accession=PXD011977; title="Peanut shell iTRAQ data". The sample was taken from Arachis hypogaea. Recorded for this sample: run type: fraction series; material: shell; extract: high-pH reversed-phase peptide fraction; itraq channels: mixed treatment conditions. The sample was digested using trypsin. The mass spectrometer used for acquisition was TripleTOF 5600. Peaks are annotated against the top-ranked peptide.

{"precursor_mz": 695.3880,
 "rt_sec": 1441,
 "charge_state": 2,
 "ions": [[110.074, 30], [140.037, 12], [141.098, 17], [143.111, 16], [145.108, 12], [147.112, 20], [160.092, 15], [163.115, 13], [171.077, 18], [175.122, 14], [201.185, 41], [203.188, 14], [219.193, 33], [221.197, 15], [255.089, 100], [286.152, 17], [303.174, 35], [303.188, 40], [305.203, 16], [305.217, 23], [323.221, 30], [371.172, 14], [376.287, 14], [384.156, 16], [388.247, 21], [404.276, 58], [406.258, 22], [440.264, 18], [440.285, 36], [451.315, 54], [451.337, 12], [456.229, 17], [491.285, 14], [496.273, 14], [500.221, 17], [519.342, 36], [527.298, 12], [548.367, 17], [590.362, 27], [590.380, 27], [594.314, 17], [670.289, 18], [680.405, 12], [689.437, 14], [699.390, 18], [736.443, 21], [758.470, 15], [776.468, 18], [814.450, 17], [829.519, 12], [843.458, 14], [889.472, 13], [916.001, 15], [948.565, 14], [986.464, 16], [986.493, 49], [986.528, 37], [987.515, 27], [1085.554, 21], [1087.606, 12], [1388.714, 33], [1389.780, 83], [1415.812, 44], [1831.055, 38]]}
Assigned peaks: y1 +R at 175.122, y2 +Q at 303.174, y7 at 889.472, y8 +P at 986.493, b1 +(itraq8)-V at 404.276, b7 at 1087.606, y2-NH3 at 286.152, a1 at 376.287
Leading candidate: (itraq8)-VPNMILDQR [90%]
Mods: an iTRAQ 8-plex tag on the N-terminus; Elemental formula: C53[13C]7H104N17[15N]O17S; Calculated mass: 1388.7753 Da; Intensity explained: 14%; Cleavages seen: 4 of 8; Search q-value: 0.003; Measured neutral mass: 1388.761 Da; Order not shown by the fragments: N3-D7